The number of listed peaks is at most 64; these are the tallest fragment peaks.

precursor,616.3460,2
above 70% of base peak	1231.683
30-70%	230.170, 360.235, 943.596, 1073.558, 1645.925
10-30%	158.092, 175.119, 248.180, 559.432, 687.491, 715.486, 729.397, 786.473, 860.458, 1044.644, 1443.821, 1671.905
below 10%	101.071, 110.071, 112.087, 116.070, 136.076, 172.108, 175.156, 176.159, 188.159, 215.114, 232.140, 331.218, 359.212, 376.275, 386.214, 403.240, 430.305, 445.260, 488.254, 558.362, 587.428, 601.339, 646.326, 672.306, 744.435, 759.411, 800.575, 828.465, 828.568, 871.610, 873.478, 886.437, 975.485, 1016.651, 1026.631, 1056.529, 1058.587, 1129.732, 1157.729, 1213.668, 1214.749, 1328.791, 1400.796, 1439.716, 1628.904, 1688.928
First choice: [+229.1629]-EELQVTAGR (0.90)
Modifications: a TMT 6/10/11-plex tag on the N-terminus; Molecular formula: C49[13C]4H91N14[15N]O18; Theoretical neutral mass: 1230.6771 Da; Error: +0.3 ppm; Cleavage: one end was not made by the enzyme; Order taken from the database: T6-A7
What each peak is:
101.071: imm Q
112.087: imm R-NH3
158.092: y_1-NH3+
175.119: y_1+
215.114: y_2-NH3+
230.170: tag ion
232.140: y_2+
331.218: a_1+
359.212: b_1+
386.214: y_4-H2O+
488.254: b_2+
601.339: b_3+
729.397: b_4+
744.435: y_7+
828.465: b_5+
873.478: y_8+
1231.683: parent+

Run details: The sample analysed here came from Homo sapiens. Conditions of this sample: material: esophageal biopsy; multiplexed: Barrett's esophagus, paired adjacent normal and non-Barrett's control biopsies. The proteins underwent trypsin digestion. MS/MS acquired on Q Exactive HF-X. Fragment m/z values are singly charged equivalents where a charge could be assigned, and as recorded otherwise.